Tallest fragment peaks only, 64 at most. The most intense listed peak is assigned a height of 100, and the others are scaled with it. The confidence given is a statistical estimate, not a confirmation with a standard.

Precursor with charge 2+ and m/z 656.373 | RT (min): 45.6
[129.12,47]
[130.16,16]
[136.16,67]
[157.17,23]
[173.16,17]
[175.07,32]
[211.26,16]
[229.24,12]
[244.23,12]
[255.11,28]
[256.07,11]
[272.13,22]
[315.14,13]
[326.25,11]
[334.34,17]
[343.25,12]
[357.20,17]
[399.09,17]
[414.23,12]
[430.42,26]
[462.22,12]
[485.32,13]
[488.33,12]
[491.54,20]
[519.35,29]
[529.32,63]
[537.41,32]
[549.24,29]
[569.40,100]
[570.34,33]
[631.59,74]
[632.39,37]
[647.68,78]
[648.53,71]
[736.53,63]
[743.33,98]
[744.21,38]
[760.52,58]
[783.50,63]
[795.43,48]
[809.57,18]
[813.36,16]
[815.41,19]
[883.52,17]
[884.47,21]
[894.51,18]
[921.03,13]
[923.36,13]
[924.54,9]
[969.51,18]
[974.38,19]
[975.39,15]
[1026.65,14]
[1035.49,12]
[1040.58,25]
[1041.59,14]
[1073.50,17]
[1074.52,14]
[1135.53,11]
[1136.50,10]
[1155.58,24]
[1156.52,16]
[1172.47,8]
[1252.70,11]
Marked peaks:
- a1, 129.12
- y1-H2O, 157.17
- y1, 175.07
- y2-NH3, 255.11
- y2, 272.13
- b3, 315.14
- y3-NH3, 326.25
- y3, 343.25
- b4, 414.23
- b9²⁺, 485.32
- b5, 529.32
- y5, 569.40
- y5+i, 570.34
- p-H2O²⁺, 647.68
- b7, 743.33
- b7+i, 744.21
- y7, 783.50
- b9, 969.51
- b10, 1040.58
- b10+i, 1041.59
- y11, 1155.58
- y11+i, 1156.52
Peptide: RASVDVDLLAPR [confident, 99%]
Chemical formula: C56H98N18O18 | Monoisotopic mass: 1310.7306 Da | Matched intensity: 44% | Bonds covered: 8 of 11 | Organism: Mus musculus | Residues the ladder does not order: A2-S3, V6-D7

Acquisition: The biological source of the sample is Mus musculus. Experimental condition: strain: Swiss; material: brain synaptic membrane fraction; time: postnatal day 15; extract: immunoprecipitation, on-bead tryptic digest. Peptides were produced with trypsin as the protease. Which instrument and fragmentation? Orbitrap Fusion Lumos and HCD. Low-resolution MS/MS; allow 0.5 m/z on fragment masses.